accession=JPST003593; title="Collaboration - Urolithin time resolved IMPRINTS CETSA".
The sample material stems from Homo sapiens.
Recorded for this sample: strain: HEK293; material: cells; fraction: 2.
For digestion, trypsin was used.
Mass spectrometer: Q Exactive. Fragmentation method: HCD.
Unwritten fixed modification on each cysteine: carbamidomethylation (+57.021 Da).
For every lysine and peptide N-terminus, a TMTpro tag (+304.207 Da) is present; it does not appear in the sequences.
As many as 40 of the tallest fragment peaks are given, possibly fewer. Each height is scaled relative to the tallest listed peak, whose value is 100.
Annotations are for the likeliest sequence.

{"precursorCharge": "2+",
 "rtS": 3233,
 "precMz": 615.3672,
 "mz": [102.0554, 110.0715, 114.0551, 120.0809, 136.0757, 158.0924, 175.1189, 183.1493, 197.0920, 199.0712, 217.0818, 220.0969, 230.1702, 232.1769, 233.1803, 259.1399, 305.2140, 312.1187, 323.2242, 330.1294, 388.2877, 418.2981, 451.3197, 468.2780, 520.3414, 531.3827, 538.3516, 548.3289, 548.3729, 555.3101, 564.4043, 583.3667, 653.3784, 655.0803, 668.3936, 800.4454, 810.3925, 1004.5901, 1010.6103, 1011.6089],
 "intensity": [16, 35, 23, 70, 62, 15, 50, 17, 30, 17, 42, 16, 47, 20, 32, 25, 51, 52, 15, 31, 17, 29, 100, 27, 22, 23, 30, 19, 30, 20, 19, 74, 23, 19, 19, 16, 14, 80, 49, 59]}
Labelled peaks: y1 175.1189, b1 418.2981, b2 531.3827, y1-NH3 158.0924, y2-NH3 259.1399, p-CH4SO++ 583.3667, Y immonium 136.0757, intact tag 305.2140
Peptide: LLM(+15.99)LYTR (confidence 95%)
Chemical formula: C50[13C]7H97N11[15N]2O14S; Calculated monoisotopic mass: 1228.7174 Da; Precursor mass error: +2.0 ppm; Explained intensity: 24%; Protein match: Nuclear pore complex protein Nup93 (NUP93, Q8N1F7); Location: 531-537; Organism: Homo sapiens; Residues the ladder does not order: M3-T6